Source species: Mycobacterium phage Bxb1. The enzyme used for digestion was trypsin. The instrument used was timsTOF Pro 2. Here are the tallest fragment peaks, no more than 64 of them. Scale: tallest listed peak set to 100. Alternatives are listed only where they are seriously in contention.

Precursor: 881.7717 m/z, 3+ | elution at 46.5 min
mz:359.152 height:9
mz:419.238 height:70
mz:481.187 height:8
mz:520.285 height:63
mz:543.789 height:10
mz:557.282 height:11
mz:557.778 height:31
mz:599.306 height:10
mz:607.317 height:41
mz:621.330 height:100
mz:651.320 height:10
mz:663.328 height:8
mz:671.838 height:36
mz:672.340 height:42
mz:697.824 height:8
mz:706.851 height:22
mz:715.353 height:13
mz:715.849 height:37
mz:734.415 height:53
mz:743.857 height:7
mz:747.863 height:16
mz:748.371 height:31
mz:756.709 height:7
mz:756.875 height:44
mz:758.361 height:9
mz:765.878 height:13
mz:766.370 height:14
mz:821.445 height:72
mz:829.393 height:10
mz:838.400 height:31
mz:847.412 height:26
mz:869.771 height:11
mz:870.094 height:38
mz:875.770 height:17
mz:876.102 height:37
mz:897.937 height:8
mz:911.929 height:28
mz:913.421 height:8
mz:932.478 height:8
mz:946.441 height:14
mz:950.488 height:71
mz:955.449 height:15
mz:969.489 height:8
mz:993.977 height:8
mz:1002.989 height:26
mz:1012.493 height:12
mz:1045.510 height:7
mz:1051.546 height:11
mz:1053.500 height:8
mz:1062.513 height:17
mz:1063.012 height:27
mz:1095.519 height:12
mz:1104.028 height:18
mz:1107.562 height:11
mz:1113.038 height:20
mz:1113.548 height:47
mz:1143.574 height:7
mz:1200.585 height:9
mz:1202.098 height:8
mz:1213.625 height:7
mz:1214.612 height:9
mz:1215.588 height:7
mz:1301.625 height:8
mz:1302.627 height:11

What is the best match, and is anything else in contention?
GSVDANGRPLFVESTYESLTTPFR
Conf.: 99%
Close rivals: none found

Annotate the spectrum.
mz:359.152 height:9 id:b4
mz:419.238 height:70 id:y3
mz:481.187 height:8 id:int(ESTY)
mz:520.285 height:63 id:y4
mz:543.789 height:10 id:unknown
mz:557.282 height:11 id:y9^2
mz:557.778 height:31 id:b11^2
mz:599.306 height:10 id:unknown
mz:607.317 height:41 id:b12^2
mz:621.330 height:100 id:y5
mz:651.320 height:10 id:y11^2
mz:663.328 height:8 id:b13-NH3^2
mz:671.838 height:36 id:b13^2
mz:672.340 height:42 id:b13^2 M+1
mz:697.824 height:8 id:unknown
mz:706.851 height:22 id:b14-NH3^2
mz:715.353 height:13 id:b14^2
mz:715.849 height:37 id:y12^2
mz:734.415 height:53 id:y6
mz:743.857 height:7 id:unknown
mz:747.863 height:16 id:unknown
mz:748.371 height:31 id:unknown
mz:756.709 height:7 id:unknown
mz:756.875 height:44 id:b15-H2O^2
mz:758.361 height:9 id:unknown
mz:765.878 height:13 id:b15^2
mz:766.370 height:14 id:unknown
mz:821.445 height:72 id:y7
mz:829.393 height:10 id:unknown
mz:838.400 height:31 id:b16-H2O^2
mz:847.412 height:26 id:b16^2
mz:869.771 height:11 id:unknown
mz:870.094 height:38 id:unknown
mz:875.770 height:17 id:prec-H2O^3
mz:876.102 height:37 id:prec-NH3^3
mz:897.937 height:8 id:unknown
mz:911.929 height:28 id:b17^2
mz:913.421 height:8 id:unknown
mz:932.478 height:8 id:y8-H2O
mz:946.441 height:14 id:b18-H2O^2
mz:950.488 height:71 id:y8
mz:955.449 height:15 id:b18^2
mz:969.489 height:8 id:unknown
mz:993.977 height:8 id:unknown
mz:1002.989 height:26 id:b19-H2O^2
mz:1012.493 height:12 id:unknown
mz:1045.510 height:7 id:unknown
mz:1051.546 height:11 id:unknown
mz:1053.500 height:8 id:b20-H2O^2
mz:1062.513 height:17 id:b20^2
mz:1063.012 height:27 id:b20^2 M+1
mz:1095.519 height:12 id:unknown
mz:1104.028 height:18 id:b21-H2O^2
mz:1107.562 height:11 id:y19^2
mz:1113.038 height:20 id:b21^2
mz:1113.548 height:47 id:y9
mz:1143.574 height:7 id:unknown
mz:1200.585 height:9 id:y21^2
mz:1202.098 height:8 id:unknown
mz:1213.625 height:7 id:b12
mz:1214.612 height:9 id:y10
mz:1215.588 height:7 id:unknown
mz:1301.625 height:8 id:y11
mz:1302.627 height:11 id:y11 M+1

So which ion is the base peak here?
That's y5 at m/z 621.330, in other words the last 5 residues (TTPFR), charge 1+.